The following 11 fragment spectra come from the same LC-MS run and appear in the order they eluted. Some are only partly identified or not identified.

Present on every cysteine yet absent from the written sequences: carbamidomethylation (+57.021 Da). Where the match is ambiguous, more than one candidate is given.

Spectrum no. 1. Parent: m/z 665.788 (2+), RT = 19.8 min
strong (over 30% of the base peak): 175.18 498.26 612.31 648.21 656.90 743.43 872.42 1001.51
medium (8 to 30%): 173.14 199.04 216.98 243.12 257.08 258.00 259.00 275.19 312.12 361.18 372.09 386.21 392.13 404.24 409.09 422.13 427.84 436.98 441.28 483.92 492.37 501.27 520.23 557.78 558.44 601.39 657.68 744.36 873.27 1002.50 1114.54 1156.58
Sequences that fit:
#1 ESIEEMNHADR, 99%
Molecular formula: C52H83N17O22S; Calculated mass: 1329.5619 Da; Cleavages seen: 9 of 10; Species: Methylorubrum extorquens
Matched peaks:
  175.18 y1
  199.04 b2-H2O
  216.98 b2
  312.12 b3-H2O
  361.18 y3
  427.84 y7-H2O(2+)
  436.98 y7(2+)
  441.28 b4-H2O
  492.37 y8-H2O(2+)
  498.26 y4
  501.27 y8(2+)
  557.78 y9(2+)
  601.39 y10(2+)
  612.31 y5
  656.90 p-H2O(2+)
  743.43 y6
  744.36 y6 M+1
  872.42 y7
  873.27 y7 M+1
  1001.51 y8
  1002.50 y8 M+1
  1114.54 y9
  1156.58 b10

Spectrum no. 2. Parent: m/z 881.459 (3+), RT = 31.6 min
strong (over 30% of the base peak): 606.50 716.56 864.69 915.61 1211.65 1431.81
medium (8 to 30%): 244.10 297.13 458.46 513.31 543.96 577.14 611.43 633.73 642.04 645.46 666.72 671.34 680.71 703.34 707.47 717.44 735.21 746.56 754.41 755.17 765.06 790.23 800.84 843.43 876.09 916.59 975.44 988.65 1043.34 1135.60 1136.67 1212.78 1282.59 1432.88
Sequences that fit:
#1 NEAEARPKPAAPGAAPAQPEVTVSQR, 90%
Molecular formula: C112H184N36O38; Calculated mass: 2641.3572 Da; Cleavages seen: 10 of 25; Species: Methylorubrum extorquens
Matched peaks:
  244.10 b2
  297.13 b3-H2O
  458.46 y8(2+)
  606.50 y11(2+)
  642.04 y12(2+)
  645.46 b13(2+)
  671.34 b6
  680.71 b14(2+)
  707.47 b15-H2O(2+)
  716.56 b15(2+)
  754.41 y15(2+)
  765.06 b16(2+)
  790.23 y16(2+)
  800.84 b17(2+) or y24(3+)
  843.43 y25(3+)
  864.69 b18(2+)
  915.61 y8
  916.59 y8 M+1
  975.44 b9-H2O
  1135.60 b11
  1136.67 b11 M+1
  1211.65 y11
  1212.78 y11 M+1
  1282.59 y12
  1431.81 b15
  1432.88 b15 M+1

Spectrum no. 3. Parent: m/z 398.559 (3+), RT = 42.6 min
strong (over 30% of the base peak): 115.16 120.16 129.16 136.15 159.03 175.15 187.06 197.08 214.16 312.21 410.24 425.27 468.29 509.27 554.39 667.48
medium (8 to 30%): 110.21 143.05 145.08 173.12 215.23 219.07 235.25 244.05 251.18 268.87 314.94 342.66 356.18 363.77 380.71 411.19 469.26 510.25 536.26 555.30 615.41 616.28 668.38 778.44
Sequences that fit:
#1 QIGEVLEIHR, 99%
Molecular formula: C52H88N16O16; Calculated mass: 1192.6564 Da; Cleavages seen: 6 of 9
Matched peaks:
  110.21 Imm-H
  175.15 y1
  214.16 a2
  312.21 y2
  356.18 y9(3+)
  410.24 b4-H2O
  425.27 y3
  536.26 y4-H2O
  554.39 y4
  555.30 y4 M+1
  667.48 y5
  668.38 y5 M+1

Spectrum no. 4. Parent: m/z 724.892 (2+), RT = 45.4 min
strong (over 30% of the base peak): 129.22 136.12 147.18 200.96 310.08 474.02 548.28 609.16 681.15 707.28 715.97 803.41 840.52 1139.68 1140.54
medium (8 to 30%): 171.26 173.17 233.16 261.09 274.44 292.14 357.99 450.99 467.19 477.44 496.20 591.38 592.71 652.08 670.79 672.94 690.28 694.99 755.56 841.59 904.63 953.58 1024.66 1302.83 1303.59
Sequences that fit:
#1 LREEAAAVLADYK, 99%
Molecular formula: C64H105N17O21; Calculated mass: 1447.7671 Da; Cleavages seen: 5 of 12; Species: Methylorubrum extorquens
Matched peaks:
  129.22 y1-H2O
  136.12 Imm-Y
  147.18 y1
  292.14 y2-H2O
  310.08 y2
  477.44 b9(2+)
  496.20 y4
  591.38 y5-H2O
  652.08 b12(2+)
  715.97 p-H2O(2+)
  840.52 b8
  841.59 b8 M+1
  904.63 y9-NH3
  953.58 b9
  1024.66 b10
  1139.68 b11
  1140.54 b11 M+1
  1302.83 b12

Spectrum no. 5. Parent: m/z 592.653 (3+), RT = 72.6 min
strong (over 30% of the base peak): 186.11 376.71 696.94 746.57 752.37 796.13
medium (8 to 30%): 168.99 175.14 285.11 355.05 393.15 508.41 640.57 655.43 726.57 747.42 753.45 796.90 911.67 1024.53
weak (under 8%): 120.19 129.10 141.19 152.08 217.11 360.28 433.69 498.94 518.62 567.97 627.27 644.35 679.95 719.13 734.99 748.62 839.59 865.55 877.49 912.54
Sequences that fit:
#1 GQVVLREELPFDFAR, 99%
Molecular formula: C81H126N22O23; Calculated mass: 1774.9366 Da; Cleavages seen: 10 of 14; Species: Methylorubrum extorquens
Matched peaks:
  120.19 Imm-F
  168.99 b2-NH3
  175.14 y1
  186.11 b2
  285.11 b3
  376.71 y6(2+)
  393.15 y3
  508.41 y4
  640.57 y10(2+)
  655.43 y5
  696.94 y11(2+)
  746.57 y12(2+)
  752.37 y6
  753.45 y6 M+1
  796.13 y13(2+)
  865.55 y7
  911.67 b8
  912.54 b8 M+1
  1024.53 b9

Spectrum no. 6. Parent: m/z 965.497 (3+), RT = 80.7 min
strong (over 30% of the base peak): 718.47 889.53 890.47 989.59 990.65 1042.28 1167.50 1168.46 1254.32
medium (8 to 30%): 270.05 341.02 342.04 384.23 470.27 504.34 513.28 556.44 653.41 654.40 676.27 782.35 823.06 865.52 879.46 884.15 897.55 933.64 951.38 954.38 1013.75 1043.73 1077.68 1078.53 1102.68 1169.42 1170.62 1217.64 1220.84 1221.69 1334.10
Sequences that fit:
#1 IDPETGQAGPADKLAVNDIGDVTLTLDR, 90%
Molecular formula: C123H204N34O46; Calculated mass: 2893.4669 Da; Cleavages seen: 12 of 27; Species: Methylorubrum extorquens
Matched peaks:
  504.34 y4
  556.44 b5
  676.27 y19(3+)
  718.47 y6
  782.35 b16(2+)
  889.53 y26(3+)
  989.59 y9
  990.65 y9 M+1
  1013.75 y19(2+)
  1042.28 y20(2+)
  1077.68 y21(2+)
  1102.68 y10
  1217.64 y11
  1220.84 y24(2+)
  1334.10 y26(2+)

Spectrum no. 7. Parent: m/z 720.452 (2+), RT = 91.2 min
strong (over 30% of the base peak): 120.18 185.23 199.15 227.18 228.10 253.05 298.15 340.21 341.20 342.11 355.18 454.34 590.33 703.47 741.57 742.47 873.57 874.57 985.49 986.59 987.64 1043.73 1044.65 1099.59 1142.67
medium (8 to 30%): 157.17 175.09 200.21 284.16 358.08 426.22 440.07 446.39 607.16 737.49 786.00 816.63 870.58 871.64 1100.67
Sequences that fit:
#1 LAIVGLGLIGSSIAR, 99%
Molecular formula: C65H118N18O18; Calculated mass: 1438.8871 Da; Cleavages seen: 10 of 14
Matched peaks:
  157.17 a2 or y1-H2O
  175.09 y1
  185.23 b2
  298.15 b3
  426.22 a5
  446.39 y4
  454.34 b5
  590.33 y6
  703.47 y7
  737.49 b8
  816.63 y8
  873.57 y9
  874.57 y9 M+1
  986.59 y10
  987.64 y10 M+1
  1043.73 y11
  1044.65 y11 M+1
  1142.67 y12

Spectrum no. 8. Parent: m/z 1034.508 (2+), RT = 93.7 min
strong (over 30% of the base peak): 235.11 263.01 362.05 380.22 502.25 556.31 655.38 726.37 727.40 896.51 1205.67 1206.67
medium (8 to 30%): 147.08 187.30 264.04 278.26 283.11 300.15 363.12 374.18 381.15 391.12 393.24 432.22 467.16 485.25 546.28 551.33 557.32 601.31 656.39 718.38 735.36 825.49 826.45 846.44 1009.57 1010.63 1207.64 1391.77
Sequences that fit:
#1 DFVSDNGQPVLAVAVYDMK, 99%
Molecular formula: C92H142N22O30S; Calculated mass: 2066.9983 Da; Cleavages seen: 13 of 18; Species: Methylorubrum extorquens
Matched peaks:
  147.08 y1
  235.11 a2
  263.01 b2
  278.26 y2
  362.05 b3
  393.24 y3
  546.28 b5-H2O
  556.31 y4
  557.32 y4 M+1
  655.38 y5
  656.39 y5 M+1
  718.38 b7-NH3
  726.37 y6
  735.36 b7
  825.49 y7
  846.44 b8-NH3
  896.51 y8
  1009.57 y9
  1205.67 y11
  1206.67 y11 M+1

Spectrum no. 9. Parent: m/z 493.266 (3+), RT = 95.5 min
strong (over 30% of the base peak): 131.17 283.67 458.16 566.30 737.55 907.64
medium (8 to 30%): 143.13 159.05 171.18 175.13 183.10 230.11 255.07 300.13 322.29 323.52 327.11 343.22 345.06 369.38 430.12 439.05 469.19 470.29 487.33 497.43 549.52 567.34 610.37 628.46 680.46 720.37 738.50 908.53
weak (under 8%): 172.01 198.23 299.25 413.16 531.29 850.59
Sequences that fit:
#1 SAADLIGLGNPFFR, 99%
Molecular formula: C68H104N18O19; Calculated mass: 1476.7725 Da; Cleavages seen: 12 of 13; Species: Methylorubrum extorquens
Matched peaks:
  131.17 a2
  159.05 b2
  175.13 y1
  230.11 b3
  283.67 y4(2+)
  322.29 y2
  327.11 b4-H2O
  345.06 b4
  369.38 y6(2+)
  458.16 b5
  469.19 y3
  470.29 y3 M+1
  487.33 p-H2O(3+)
  566.30 y4
  610.37 b7-H2O
  628.46 b7
  680.46 y5
  720.37 y6-NH3
  737.55 y6
  738.50 y6 M+1
  850.59 y7
  907.64 y8
  908.53 y8 M+1

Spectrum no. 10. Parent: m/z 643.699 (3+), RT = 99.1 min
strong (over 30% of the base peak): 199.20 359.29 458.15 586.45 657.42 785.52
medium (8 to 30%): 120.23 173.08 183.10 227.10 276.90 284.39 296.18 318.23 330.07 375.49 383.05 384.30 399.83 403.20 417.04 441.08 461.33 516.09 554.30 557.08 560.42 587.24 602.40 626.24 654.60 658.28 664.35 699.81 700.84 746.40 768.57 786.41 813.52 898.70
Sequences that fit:
#1 ILSIFEGAAEIQAQVIAR, 90%
Molecular formula: C87H145N23O26; Calculated mass: 1928.0731 Da; Cleavages seen: 6 of 17
Matched peaks:
  120.23 Imm-F
  199.20 a2
  227.10 b2
  296.18 b3-H2O
  359.29 y3
  586.45 y5
  657.42 y6
  658.28 y6 M+1
  785.52 y7
  786.41 y7 M+1
  813.52 b8-H2O
  898.70 y8

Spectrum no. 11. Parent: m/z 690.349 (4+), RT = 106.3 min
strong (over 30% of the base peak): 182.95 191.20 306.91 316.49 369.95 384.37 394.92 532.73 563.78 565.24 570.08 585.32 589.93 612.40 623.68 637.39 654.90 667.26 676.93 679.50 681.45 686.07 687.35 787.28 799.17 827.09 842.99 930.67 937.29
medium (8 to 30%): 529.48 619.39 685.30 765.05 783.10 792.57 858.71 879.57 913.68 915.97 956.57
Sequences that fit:
#1 LGILDHFEDVFDIADADFIPKPDR, 60%
Matched peaks:
  306.91 y5(2+)
  612.40 y5
  679.50 y12(2+)
  686.07 p-H2O(4+)

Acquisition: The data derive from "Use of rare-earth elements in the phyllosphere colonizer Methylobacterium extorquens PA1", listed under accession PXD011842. Sample organism: Methylorubrum extorquens PA1. Sample details: strain: PA1; material: bacterial cells. For digestion, trypsin was used. The measurements used Orbitrap Fusion as the mass spectrometer and HCD for fragmentation. Fragment tolerance: 0.5 m/z.